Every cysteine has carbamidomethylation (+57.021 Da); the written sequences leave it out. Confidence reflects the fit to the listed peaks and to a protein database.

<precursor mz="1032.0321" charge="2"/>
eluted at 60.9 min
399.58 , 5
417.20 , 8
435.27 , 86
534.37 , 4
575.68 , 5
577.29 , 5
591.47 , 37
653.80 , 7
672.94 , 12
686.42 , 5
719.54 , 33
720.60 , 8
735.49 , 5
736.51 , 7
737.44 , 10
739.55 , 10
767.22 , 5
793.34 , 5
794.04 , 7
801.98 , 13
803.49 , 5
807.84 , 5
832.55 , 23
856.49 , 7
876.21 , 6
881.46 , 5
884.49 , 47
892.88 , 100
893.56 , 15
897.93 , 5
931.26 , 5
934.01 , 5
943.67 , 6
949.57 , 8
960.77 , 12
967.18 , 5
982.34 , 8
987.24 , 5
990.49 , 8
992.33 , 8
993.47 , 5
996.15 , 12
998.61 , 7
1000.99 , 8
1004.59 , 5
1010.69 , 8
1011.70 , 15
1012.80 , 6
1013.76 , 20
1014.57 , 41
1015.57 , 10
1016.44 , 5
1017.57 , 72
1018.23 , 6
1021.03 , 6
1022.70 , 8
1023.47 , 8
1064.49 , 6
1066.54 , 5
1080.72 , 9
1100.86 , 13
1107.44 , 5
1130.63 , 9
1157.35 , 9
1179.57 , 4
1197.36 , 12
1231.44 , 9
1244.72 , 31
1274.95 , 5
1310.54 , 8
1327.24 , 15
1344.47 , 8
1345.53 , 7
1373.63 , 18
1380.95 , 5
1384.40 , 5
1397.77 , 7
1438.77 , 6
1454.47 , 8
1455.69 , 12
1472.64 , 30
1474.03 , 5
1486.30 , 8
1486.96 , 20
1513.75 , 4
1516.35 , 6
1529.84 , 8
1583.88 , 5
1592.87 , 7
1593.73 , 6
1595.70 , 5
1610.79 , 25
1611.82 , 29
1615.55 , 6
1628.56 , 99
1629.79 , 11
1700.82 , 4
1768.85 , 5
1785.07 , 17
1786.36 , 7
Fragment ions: [(435.27, "y3"), (534.37, "y4"), (591.47, "y5"), (719.54, "y6"), (832.55, "y7"), (960.77, "y8"), (1017.57, "y9"), (1130.63, "y10"), (1244.72, "y11"), (1373.63, "y12"), (1486.96, "y13"), (577.29, "b5"), (1231.44, "b11"), (1344.47, "b12"), (1472.64, "b13"), (1529.84, "b14"), (1785.07, "b16"), (892.88, "b16²⁺"), (417.20, "y3-H2O"), (943.67, "y8-NH3"), (949.57, "y17-H2O²⁺"), (1455.69, "b13-NH3"), (1610.79, "b15-H2O"), (1611.82, "b15-NH3"), (720.60, "y6 M+1"), (1345.53, "b12 M+1")]
Rank 1: FSDNLLENLGQLQGVRPY, probability 99%
Theoretical neutral mass: 2062.0484 Da
Share of listed intensity explained: 47%
Bond coverage: 12 of 17
Cleavage: one end was not made by the enzyme
Residues whose order the peaks leave open: F1-L5, P17-Y18

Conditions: The sample is from Verticillium longisporum. Sample details: strain: Vl43; material: culture supernatant (exoproteome); medium: simulated xylem medium; time: 4 days in test medium after 4 days pre-culture. Cleaved with trypsin. Fragment spectra were generated by CID and measured on LTQ Orbitrap Velos. The fragment scans are low resolution (about ±0.5 m/z).